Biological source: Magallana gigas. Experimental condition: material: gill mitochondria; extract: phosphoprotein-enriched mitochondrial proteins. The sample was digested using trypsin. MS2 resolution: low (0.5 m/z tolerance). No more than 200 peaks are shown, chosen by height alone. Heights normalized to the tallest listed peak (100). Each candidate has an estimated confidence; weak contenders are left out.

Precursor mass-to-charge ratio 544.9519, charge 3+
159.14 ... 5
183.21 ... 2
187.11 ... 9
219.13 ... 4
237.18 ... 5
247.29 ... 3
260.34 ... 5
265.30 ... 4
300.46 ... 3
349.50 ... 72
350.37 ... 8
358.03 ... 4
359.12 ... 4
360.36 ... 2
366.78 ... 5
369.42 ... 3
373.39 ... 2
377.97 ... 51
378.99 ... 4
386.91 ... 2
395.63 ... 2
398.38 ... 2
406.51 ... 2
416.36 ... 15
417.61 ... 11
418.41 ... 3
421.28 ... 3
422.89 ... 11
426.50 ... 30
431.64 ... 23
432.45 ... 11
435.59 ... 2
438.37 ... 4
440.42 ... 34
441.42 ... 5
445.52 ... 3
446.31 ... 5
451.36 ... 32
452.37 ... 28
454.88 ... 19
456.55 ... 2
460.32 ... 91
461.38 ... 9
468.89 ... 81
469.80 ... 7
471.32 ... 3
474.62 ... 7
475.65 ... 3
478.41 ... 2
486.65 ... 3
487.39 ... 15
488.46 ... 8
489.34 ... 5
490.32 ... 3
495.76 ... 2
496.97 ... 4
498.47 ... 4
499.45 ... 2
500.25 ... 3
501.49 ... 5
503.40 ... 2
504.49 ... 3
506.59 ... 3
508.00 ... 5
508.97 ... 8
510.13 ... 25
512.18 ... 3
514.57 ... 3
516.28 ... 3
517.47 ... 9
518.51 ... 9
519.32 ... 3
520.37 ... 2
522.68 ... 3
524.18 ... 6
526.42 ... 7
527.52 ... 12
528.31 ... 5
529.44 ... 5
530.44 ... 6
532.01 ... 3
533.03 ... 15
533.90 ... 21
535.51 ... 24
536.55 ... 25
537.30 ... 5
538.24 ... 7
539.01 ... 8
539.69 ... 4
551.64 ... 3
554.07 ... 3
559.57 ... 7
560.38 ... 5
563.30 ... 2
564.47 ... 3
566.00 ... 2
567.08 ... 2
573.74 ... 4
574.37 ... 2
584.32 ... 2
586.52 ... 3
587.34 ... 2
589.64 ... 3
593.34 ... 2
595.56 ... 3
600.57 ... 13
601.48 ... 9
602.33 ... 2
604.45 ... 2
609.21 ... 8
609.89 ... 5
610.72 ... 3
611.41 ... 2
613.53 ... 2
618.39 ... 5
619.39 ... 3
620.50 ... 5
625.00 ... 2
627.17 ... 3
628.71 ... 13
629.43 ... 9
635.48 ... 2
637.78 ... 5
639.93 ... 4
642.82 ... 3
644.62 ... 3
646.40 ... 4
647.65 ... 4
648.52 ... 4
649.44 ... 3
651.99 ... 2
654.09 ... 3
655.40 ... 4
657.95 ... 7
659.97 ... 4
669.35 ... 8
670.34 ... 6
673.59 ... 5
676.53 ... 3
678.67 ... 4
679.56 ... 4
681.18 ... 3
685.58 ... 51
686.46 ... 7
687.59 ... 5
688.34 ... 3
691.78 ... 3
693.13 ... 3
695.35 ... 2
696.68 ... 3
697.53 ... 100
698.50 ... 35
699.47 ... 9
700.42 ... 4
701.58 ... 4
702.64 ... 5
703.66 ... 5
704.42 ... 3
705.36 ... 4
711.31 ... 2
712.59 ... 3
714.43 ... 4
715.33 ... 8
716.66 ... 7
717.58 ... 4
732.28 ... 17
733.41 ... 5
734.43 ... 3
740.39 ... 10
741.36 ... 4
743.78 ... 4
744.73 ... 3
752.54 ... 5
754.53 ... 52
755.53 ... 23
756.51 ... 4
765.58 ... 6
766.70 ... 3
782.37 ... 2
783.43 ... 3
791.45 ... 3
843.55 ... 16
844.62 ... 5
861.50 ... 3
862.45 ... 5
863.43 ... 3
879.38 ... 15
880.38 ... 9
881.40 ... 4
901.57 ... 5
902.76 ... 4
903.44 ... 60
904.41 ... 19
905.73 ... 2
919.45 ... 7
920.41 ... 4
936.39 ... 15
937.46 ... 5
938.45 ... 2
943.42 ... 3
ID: C(cam)AKEENFGPIAGVIK (confidence 99%)
Chemical formula: C72H117N19O22S
Matched intensity: 34%
Backbone bonds with an ion: 6 of 14
Annotated peaks: y4 416.36; y5 487.39; y7 697.53; y7^2 349.50; y8 754.53; y8^2 377.97; y9 901.57; y9^2 451.36; b6 732.28; b7 879.38; b7^2 440.42; b8 936.39; b8^2 468.89; b9^2 517.47; y6 or b11-18^2 600.57; y7+i 698.50; b6+i 733.41; y8+i 755.53; b7+i 880.38; b8+i 937.46